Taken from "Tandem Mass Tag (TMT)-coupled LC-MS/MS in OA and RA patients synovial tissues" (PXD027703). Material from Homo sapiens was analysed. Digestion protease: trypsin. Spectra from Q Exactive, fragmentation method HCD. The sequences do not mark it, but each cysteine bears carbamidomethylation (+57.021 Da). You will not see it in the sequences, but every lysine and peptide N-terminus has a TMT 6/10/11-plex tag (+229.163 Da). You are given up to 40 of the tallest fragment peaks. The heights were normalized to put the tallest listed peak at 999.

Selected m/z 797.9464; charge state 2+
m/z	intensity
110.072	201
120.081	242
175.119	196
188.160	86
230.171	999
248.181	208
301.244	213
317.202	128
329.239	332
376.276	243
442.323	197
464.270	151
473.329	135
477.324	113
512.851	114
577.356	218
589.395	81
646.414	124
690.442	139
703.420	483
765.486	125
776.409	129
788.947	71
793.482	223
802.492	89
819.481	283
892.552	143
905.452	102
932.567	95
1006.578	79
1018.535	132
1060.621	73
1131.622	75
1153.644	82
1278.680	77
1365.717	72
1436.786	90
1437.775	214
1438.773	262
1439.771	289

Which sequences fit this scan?
SFLIEIQCISR (confidence 99%)

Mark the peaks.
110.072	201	?
120.081	242	imm F
175.119	196	y1
188.160	86	?
230.171	999	cleaved tag
248.181	208	?
301.244	213	?
317.202	128	b1
329.239	332	?
376.276	243	?
442.323	197	?
464.270	151	b2
473.329	135	?
477.324	113	?
512.851	114	?
577.356	218	b3
589.395	81	?
646.414	124	?
690.442	139	b4
703.420	483	?
765.486	125	?
776.409	129	y6
788.947	71	parent-H2O^2
793.482	223	?
802.492	89	?
819.481	283	b5
892.552	143	?
905.452	102	y7
932.567	95	b6
1006.578	79	?
1018.535	132	y8
1060.621	73	b7
1131.622	75	y9
1153.644	82	?
1278.680	77	y10
1365.717	72	?
1436.786	90	?
1437.775	214	?
1438.773	262	?
1439.771	289	?